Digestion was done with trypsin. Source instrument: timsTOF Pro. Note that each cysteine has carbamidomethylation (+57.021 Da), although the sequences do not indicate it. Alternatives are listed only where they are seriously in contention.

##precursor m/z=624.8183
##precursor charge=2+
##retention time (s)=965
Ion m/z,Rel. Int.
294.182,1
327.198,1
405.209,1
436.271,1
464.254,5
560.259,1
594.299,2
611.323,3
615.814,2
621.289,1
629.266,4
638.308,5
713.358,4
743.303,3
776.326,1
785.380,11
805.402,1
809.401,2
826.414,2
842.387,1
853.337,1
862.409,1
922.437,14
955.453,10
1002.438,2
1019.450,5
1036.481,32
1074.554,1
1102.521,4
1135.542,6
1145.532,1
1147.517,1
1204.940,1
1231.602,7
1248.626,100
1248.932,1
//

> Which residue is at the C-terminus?
K, lysine.

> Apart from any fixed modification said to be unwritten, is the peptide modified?
Modifications to report: none.

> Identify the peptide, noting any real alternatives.
LVNHFTNEFK
Match probability: 0.99

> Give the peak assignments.
| m/z | ion |
|---|---|
| 294.182 | y2 |
| 638.308 | y5 |
| 785.380 | y6 |
| 922.437 | y7 |
| 1036.481 | y8 |
| 1135.542 | y9 |
| 327.198 | b3 |
| 464.254 | b4 |
| 611.323 | b5 |
| 826.414 | b7 |
| 955.453 | b8 |
| 1102.521 | b9 |
| 405.209 | y3-H2O |
| 621.289 | y5-NH3 |
| 1019.450 | y8-NH3 |
| 594.299 | b5-NH3 |
| 809.401 | b7-NH3 |
| 615.814 | precursor-H2O(2+) |
| 1248.626 | precursor |

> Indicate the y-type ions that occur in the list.
y2, y5, y6, y7, y8 and y9.

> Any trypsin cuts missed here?
Zero.

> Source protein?
Heat shock protein 70 (PDIGIT_LOCUS3499, A0A9W4XRU6), residues 235 to 244.